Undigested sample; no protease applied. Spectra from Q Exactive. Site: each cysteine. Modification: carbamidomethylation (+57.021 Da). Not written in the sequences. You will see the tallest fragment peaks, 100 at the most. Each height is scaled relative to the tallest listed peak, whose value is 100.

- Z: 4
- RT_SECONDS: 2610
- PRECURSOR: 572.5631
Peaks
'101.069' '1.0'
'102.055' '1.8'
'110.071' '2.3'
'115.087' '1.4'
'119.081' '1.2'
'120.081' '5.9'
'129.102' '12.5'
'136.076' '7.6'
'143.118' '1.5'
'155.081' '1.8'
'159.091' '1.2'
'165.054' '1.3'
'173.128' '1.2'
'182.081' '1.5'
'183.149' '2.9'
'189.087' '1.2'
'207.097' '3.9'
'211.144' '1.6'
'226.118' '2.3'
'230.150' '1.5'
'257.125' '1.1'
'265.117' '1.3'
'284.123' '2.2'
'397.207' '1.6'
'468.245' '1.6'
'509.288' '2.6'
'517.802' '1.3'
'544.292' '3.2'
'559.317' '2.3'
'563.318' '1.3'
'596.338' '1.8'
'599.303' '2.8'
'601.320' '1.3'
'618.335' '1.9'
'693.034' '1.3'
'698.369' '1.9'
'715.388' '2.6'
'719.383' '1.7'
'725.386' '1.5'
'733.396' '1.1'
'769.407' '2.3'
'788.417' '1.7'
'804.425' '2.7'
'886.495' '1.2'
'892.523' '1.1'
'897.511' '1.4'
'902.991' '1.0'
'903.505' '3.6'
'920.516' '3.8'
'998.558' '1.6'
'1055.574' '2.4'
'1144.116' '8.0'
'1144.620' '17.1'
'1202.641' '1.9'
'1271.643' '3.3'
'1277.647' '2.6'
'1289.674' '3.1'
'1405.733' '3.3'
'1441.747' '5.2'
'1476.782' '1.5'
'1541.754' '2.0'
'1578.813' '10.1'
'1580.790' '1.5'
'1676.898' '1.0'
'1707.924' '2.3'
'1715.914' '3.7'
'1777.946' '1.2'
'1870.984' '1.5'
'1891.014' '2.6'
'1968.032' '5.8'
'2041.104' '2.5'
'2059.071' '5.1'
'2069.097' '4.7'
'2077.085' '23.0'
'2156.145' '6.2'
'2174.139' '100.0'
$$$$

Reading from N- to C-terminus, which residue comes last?
Serine, symbol S.

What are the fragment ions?
207.097,y2 +TS
599.303,y5 +TKY
698.369,y6 +V
769.407,y7 +A
897.511,y8 +K
998.558,y9 +T
1055.574,y10 +G
1271.643,y12 +SE
1441.747,y14 +AV
1578.813,y15 +H
1777.946,y17 +AK
1891.014,y18 +L
2077.085,y20 +GE
693.034,y20(3+)
2174.139,y21 +P
725.386,y21(3+)
544.292,y21(4+)
211.144,b2 +LP
397.207,b4 +GE
1289.674,b13
189.087,y2-18
2059.071,y20-18
2156.145,y21-18
563.318,b6-18
886.495,b18-18(2+)
183.149,a2
1144.116,prec(2+)
155.081,PG internal
230.150,TK internal
265.117,YT internal
284.123,PGE internal
468.245,PGELA internal
596.338,PGELAK internal
102.055,immonium E
110.071,immonium H
136.076,immonium Y
1144.620,prec(2+)+i

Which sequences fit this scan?
LPGELAKHAVSEGTKAVTKYTS
Match probability: 99%